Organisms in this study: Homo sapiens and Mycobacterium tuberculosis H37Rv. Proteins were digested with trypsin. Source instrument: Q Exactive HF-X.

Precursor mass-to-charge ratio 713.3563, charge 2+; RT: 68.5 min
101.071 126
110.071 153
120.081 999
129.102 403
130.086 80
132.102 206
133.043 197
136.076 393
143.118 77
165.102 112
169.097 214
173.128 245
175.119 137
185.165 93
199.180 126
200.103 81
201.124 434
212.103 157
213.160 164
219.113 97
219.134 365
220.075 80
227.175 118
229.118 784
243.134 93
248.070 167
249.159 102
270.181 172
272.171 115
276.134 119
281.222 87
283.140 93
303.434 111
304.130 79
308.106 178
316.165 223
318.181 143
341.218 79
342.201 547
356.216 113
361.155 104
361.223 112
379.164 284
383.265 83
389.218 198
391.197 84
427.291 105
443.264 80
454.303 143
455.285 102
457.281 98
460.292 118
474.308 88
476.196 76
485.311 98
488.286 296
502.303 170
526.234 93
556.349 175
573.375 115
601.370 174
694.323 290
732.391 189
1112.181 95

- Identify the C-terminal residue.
  L/I = leucine or isoleucine.

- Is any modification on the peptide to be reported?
  Yes, as follows: carbamidomethylation on C10.

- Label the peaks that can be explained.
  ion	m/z
y1	132.102
y2	219.134
y3	379.164
y4	526.234
y6	694.323
b2	229.118
b3	342.201
b4	455.285
b6	732.391
y3-H2O	361.155
a2	201.124
a4	427.291
int(PA)	169.097
int(LL-CO)	199.180
int(NP)	212.103
int(AF)	219.113
int(C[Carbamidomethyl]S-CO)	220.075
int(LL)	227.175
int(EL)	243.134
int(C[Carbamidomethyl]S)	248.070
int(NPA)	283.140
int(FC[Carbamidomethyl])	308.106
int(PAF)	316.165
int(ELL)	356.216
int(LYN)	391.197
int(PAFC[Carbamidomethyl])	476.196
immonium F	120.081
immonium C(cam)	133.043
immonium Y	136.076

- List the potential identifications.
  VELLYNPAFC[Carbamidomethyl]SL
Probability: 99%
Next best: none

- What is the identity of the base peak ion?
  At m/z 120.081: immonium F, corresponding to the immonium ion of phenylalanine.

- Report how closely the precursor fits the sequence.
  theoretical_mz=713.3578; error=-2.1 ppm.

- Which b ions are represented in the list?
  b2, b3, b4 and b6.